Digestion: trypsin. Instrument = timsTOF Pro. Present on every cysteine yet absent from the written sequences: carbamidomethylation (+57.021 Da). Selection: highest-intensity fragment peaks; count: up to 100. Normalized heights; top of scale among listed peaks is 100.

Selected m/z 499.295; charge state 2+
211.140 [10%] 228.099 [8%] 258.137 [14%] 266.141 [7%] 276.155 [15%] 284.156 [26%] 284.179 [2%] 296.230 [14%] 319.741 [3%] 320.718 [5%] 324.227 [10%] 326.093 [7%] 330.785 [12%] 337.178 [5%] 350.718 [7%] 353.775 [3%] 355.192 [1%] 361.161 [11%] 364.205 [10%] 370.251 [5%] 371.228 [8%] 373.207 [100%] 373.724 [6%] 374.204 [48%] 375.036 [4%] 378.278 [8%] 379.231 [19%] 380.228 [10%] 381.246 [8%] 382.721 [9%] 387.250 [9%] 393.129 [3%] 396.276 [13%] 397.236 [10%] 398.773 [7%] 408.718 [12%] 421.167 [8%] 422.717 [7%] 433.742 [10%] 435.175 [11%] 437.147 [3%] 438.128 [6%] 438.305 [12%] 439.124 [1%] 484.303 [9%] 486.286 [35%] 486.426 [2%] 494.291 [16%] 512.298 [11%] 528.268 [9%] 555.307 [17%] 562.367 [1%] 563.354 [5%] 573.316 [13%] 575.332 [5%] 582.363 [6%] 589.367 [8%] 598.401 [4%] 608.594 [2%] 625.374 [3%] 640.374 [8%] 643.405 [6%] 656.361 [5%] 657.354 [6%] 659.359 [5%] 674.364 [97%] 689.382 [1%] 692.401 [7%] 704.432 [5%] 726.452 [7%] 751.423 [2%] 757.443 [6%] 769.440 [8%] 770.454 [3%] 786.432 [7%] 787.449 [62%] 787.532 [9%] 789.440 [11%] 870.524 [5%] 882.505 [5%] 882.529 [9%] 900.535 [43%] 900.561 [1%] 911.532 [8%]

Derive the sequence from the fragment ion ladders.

The precursor appears at m/z 499.295 with charge 2+; its neutral mass is 996.575 Da.

Start at 19.018 (water plus a proton) and follow the y series from the C-terminus:
y2 276.155: +257.137 = maybe E + K, or R + T; order not shown
y3 373.207: +97.052 = P
y4 486.286: +113.079 = L/I
y5 573.316: +87.030 = S
y6 674.364: +101.048 = T
y7 787.449: +113.085 = L/I
y8 900.535: +113.086 = L/I
From the final y ion to the whole peptide (MH+): 97.05 = P

b ions read from the N-terminal end; the starting point is a proton (1.007):
b2 211.140: +210.133 = maybe L/I + P; order not shown
b3 324.227: +113.087 = L/I
b5 512.298: +188.071 = maybe G + M, or S + T; order not shown
b6 625.374: +113.076 = L/I
Subtracting water and the last b ion from MH+: 354.20 = residues not identified by this step

The steps fix PLLTSLP<gap 257.137>, where a mass stands for residues that they leave open. L stands for leucine or isoleucine, which have the same mass.

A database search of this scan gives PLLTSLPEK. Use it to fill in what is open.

257.137: EK, 257.138 by calculation
The peptide's calculated mass is 996.586 Da.

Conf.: 99%
Assignments:
211.140,b_2
258.137,y_2-H2O
276.155,y_2
296.230,a_3
324.227,b_3
355.192,y_3-H2O
373.207,y_3
486.286,y_4
494.291,b_5-H2O
512.298,b_5
555.307,y_5-H2O
573.316,y_5
625.374,b_6
656.361,y_6-H2O
657.354,y_6-NH3
674.364,y_6
704.432,b_7-H2O
769.440,y_7-H2O
787.449,y_7
882.529,y_8-H2O
900.535,y_8